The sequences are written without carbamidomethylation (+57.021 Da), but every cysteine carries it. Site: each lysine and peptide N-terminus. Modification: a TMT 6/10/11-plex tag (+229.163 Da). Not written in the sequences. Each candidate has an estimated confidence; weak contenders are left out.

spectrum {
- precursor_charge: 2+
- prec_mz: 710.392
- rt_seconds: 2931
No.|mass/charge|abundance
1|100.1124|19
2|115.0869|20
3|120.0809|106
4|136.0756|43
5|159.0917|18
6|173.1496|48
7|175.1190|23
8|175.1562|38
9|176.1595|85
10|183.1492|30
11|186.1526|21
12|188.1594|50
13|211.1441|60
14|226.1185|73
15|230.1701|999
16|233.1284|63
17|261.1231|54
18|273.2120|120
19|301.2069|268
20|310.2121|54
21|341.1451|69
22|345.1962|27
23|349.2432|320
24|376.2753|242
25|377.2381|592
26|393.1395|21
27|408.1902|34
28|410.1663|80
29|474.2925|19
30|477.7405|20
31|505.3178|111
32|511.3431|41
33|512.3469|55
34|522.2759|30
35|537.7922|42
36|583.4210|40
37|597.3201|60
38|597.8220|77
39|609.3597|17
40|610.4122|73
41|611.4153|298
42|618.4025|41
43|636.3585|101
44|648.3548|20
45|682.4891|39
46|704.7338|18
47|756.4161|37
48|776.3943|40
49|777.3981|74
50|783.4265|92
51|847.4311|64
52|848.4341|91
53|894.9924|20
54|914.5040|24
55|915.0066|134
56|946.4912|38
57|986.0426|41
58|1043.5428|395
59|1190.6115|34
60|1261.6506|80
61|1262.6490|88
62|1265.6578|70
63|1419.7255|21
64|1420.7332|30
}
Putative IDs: {"FPYFMEK": 0.99}
PTMs: only the fixed ones | Molecular formula: C64[13C]8H104N10[15N]2O15S | Theoretical neutral mass: 1418.7674 Da | Share of listed intensity explained: 52% | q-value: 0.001 | Protein's organism: Oceanidesulfovibrio marinus | Precursor neutral mass: 1418.769 Da
Annotated peaks: 120.0809 imm(F); 136.0756 imm(Y); 230.1701 tag ion; 349.2432 a1; 376.2753 y1; 377.2381 b1; 408.1902 PYF internal; 474.2925 b2; 505.3178 y2; 522.2759 y6^2; 609.3597 a3; 636.3585 y3; 783.4265 y4; 946.4912 y5; 1043.5428 y6

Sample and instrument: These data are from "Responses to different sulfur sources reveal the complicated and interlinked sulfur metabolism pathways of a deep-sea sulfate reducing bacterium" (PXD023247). Taxon: Oceanidesulfovibrio marinus. Recorded for this sample: run type: fraction series; strain: CS1; material: cells. Proteins were digested with trypsin. Spectra from Q Exactive Plus, fragmentation method HCD.